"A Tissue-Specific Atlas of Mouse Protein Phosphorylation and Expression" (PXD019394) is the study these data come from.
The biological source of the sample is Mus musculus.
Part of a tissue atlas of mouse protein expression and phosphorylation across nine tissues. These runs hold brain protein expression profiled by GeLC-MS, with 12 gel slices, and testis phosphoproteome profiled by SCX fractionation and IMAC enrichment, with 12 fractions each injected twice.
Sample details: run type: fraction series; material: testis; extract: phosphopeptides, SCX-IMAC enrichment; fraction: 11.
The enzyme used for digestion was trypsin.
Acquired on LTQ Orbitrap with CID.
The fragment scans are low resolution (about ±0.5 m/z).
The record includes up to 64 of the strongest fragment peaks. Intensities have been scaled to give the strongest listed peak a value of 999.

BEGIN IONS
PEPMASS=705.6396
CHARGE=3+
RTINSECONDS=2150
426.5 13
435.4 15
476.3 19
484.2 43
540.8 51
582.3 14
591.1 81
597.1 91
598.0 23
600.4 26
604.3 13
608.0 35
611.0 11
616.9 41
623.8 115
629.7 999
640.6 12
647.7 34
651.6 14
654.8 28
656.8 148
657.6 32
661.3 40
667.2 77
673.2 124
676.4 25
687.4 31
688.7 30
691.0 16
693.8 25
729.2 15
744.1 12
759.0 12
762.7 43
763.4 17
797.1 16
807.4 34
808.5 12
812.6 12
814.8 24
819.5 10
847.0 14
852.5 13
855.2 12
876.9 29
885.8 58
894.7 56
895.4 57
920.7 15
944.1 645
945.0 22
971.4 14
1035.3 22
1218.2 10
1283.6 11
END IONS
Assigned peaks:
591.1: y5
807.4: y7 +TD
944.1: y16(2+)
629.7: y16(3+)
540.8: b9(2+)
654.8: b11(2+) +DL
762.7: b13(2+) +TD
876.9: b15(2+) +DL
623.8: y16-18(3+)
597.1: y16-98(3+) or y15(3+)
673.2: precursor-98(3+)
808.5: y7+i
Sequence: VEPPHSS[Phospho]HEDLTDDLSTR
Estimated confidence: uncertain
Runners-up: VEPPHS[Phospho]SHEDLTDDLSTR - uncertain
Protein match: Transmembrane protein 94 (Tmem94, Q7TSH8)
Residues: 439-456
Precursor neutral mass: 2113.897 Da